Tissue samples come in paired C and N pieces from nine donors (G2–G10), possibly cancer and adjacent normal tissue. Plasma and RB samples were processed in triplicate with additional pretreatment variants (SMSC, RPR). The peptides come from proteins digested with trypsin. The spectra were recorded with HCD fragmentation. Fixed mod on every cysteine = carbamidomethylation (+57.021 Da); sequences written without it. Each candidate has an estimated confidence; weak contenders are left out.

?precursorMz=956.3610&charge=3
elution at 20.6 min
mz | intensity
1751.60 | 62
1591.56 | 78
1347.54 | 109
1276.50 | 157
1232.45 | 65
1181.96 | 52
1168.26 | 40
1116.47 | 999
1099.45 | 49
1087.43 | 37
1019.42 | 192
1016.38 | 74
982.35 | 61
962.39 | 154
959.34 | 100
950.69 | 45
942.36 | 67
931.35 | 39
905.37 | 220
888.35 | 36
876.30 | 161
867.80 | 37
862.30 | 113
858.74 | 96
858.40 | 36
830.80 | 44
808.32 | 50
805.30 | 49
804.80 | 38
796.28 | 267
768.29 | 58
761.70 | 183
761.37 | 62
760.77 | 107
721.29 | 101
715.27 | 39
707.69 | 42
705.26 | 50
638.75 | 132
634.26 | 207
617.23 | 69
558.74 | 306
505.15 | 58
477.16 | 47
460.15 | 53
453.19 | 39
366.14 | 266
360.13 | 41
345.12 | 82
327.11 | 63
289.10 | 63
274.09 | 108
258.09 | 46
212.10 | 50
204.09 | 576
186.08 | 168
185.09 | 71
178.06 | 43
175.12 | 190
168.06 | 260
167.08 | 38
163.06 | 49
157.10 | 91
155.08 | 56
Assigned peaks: 175.12 = y1 +R; 634.26 = y5; 721.29 = y6 +S; 808.32 = y7 +S; 905.37 = y8 +P; 453.19 = y8^2+; 962.39 = y9 +G; 1019.42 = y10 +G; 1116.47 = y11 +P; 558.74 = y11^2+; 1276.50 = y12 +C; 638.75 = y12^2+; 1347.54 = y13 +A; 1181.96 = y22^2+; 185.09 = b2 +PS; 345.12 = b3 +C; 505.15 = b4 +C; 796.28 = b7 +PGH; 959.34 = b8 +Y; 1232.45 = b11 +GSE; 760.77 = b13^2+ +CQ; 1591.56 = b14 +A; 1751.60 = b15 +C; 876.30 = b15^2+; 617.23 = y5-17; 888.35 = y8-17; 1099.45 = y11-17; 167.08 = b2-18; 327.11 = b3-18; 157.10 = a2; 477.16 = a4; 768.29 = a7; 931.35 = a8; 155.08 = int PG; 212.10 = int PGG; 258.09 = int CP; 289.10 = int CQ; 360.13 = int CQA; 460.15 = int PCSD
Top hit: PSCCPGHYGSECQACPGGPSSPCSDR (confident, 99%)
Monoisotopic mass: 2866.0622 Da
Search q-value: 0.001
Stretches of unproven order: P1-S2, P5-H7, G9-E11, C12-Q13, P22-D25